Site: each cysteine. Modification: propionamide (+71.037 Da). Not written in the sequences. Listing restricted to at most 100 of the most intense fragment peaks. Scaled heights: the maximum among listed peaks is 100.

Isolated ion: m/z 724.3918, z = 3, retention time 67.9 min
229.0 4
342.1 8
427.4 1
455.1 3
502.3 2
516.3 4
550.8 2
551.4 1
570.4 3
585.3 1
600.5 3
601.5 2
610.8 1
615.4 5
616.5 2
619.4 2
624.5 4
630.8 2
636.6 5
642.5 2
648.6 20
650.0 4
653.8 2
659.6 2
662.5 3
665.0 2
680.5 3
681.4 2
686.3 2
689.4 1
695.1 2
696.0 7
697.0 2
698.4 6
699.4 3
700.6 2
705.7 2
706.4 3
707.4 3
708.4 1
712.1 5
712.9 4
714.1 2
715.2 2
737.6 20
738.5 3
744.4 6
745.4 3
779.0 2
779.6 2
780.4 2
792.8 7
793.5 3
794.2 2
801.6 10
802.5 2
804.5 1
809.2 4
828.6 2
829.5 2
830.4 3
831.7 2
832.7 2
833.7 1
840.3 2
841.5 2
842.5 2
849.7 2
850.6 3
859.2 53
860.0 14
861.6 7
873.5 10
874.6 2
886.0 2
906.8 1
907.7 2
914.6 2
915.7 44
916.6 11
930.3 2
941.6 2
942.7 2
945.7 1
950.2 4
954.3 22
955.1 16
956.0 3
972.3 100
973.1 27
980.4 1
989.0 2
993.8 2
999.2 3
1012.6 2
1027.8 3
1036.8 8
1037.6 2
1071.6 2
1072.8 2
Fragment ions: 516.3 [y4]; 615.4 [y5 +V]; 744.4 [y6 +E]; 873.5 [y7 +E]; 737.6 [y12++]; 801.6 [y13++ +Q]; 859.2 [y14++ +D]; 915.7 [y15++ +I]; 972.3 [y16++ +L]; 648.6 [y16+++]; 229.0 [b2 +VE]; 342.1 [b3 +L]; 570.4 [b5 +ID]; 698.4 [b6 +Q]; 650.0 [b11++]; 779.0 [b13++ +EE]; 616.5 [y5 isotope]; 699.4 [b6 isotope]; 745.4 [y6 isotope]; 874.6 [y7 isotope]
Call: VELIDQPEFKVEEVDLLR
Match probability: 99%
Alternatives: none in contention
Modifications: none
Share of listed intensity explained: 53%
Backbone bonds with an ion: 9 of 17

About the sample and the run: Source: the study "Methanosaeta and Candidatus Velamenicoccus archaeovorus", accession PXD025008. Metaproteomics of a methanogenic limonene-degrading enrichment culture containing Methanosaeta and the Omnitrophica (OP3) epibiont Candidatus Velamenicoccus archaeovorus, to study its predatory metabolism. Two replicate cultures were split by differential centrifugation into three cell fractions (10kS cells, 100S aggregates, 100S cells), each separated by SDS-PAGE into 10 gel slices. Experimental condition: run type: fraction series; organism: Methanosaeta and Candidatus Velamenicoccus archaeovorus (enrichment culture); material: cells; medium: methanogenic medium with limonene as carbon source; extract: 10 000 S pellet (10kS cells); fraction: gel slice 04. The digesting enzyme was trypsin. Setup: LTQ Orbitrap Velos, CID. Fragment masses are of low resolution, good to about 0.5 m/z.